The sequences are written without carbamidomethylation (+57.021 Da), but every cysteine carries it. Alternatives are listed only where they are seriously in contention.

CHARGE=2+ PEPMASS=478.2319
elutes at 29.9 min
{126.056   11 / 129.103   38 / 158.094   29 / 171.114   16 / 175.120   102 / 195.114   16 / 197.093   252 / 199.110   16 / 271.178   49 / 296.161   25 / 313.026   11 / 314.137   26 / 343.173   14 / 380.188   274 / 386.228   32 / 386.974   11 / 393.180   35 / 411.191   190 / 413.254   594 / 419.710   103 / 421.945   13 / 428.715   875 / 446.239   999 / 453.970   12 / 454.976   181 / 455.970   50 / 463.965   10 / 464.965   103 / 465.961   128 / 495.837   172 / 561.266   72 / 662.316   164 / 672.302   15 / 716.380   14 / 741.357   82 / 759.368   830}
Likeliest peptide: [Acetyl]-GPPTDPSSR
Confidence: near certain
Next best: none found
PTMs: acetylation on the N-terminus; Elemental formula: C39H62N12O16; Monoisotopic mass: 954.4407 Da; Precursor neutral mass: 954.449 Da; Order not shown by the fragments: P6-S8
Peak assignments: 158.09 = y1-NH3, 171.11 = int. PT-CO, 175.12 = y1, 195.11 = int. PP, 197.09 = b2, 199.11 = int. PT, 296.16 = int. PPT, 314.14 = int. PTD, 380.19 = y7^2, 411.19 = int. PPTD, 419.71 = y8-H2O^2, 428.72 = y8^2, 446.24 = y4, 561.27 = y5, 662.32 = y6, 741.36 = y7-H2O, 759.37 = y7

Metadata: This sample is of Homo sapiens origin. Digestion was done with trypsin. Method used for fragmentation: HCD.